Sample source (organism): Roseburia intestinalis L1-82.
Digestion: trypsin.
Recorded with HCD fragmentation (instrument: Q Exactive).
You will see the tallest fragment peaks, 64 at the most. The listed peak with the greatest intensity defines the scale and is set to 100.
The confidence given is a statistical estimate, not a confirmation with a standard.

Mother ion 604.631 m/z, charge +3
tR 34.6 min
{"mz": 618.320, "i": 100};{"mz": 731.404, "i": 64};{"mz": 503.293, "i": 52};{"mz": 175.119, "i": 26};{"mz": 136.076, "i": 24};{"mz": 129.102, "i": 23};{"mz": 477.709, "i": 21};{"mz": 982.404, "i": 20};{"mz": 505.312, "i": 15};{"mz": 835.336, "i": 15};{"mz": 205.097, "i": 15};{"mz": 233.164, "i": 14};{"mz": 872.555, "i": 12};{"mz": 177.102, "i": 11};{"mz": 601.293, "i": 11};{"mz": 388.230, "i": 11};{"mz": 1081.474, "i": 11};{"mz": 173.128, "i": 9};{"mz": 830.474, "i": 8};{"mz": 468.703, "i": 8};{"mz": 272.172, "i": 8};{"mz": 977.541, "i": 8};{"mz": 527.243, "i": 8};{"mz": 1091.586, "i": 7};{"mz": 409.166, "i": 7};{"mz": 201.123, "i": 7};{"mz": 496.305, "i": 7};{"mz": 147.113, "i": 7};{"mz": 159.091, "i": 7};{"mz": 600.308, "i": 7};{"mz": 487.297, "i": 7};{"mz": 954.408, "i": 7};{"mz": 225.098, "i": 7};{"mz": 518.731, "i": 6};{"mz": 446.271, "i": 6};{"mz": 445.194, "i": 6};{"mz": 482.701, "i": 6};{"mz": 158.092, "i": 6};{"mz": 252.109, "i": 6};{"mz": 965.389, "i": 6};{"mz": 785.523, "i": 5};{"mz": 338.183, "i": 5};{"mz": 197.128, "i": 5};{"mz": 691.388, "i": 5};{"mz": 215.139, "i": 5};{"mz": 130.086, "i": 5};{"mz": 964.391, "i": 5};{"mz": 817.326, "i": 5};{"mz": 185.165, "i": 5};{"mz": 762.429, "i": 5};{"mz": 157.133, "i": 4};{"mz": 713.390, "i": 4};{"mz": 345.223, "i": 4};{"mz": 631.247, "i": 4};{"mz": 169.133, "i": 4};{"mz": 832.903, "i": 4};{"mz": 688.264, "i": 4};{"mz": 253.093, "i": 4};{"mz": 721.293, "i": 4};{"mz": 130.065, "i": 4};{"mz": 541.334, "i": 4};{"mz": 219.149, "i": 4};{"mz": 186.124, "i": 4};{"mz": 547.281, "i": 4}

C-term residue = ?
It is arginine (R).

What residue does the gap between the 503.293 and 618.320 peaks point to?
Between the peaks lies a gap of 115.027, matching asparagine (N) with deamidation, for which the residue mass is 115.027.

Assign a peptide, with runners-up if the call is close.
- FGTYDHNFVIN(+0.98)GTGLR (confident, 99%)

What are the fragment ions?
y1 +R = 175.119; y3 +GL = 345.223; y4 +T = 446.271; y5 +G = 503.293; y6 +N(+0.98) = 618.320; y7 +I = 731.404; y8 +V = 830.474; y9 +F = 977.541; y10 +N = 1091.586; y15^2+ = 832.903; b2 +FG = 205.097; b6 = 721.293; b7 +N = 835.336; b8 +F = 982.404; b9 +V = 1081.474; y1-NH3 = 158.092; y6-H2O = 600.308; y6-NH3 = 601.293; y7-H2O = 713.390; b7-H2O = 817.326; b7-H2O^2+ = 409.166; b8-H2O = 964.391; b8-H2O^2+ = 482.701; a2 = 177.102; a8 = 954.408; int. DH-CO = 225.098; int. HN = 252.109; int. DH = 253.093; immonium Y = 136.076; b8-H2O isotope = 965.389

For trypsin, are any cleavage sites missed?
Zero missed sites.

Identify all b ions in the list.
b2, b6, b7, b8 and b9.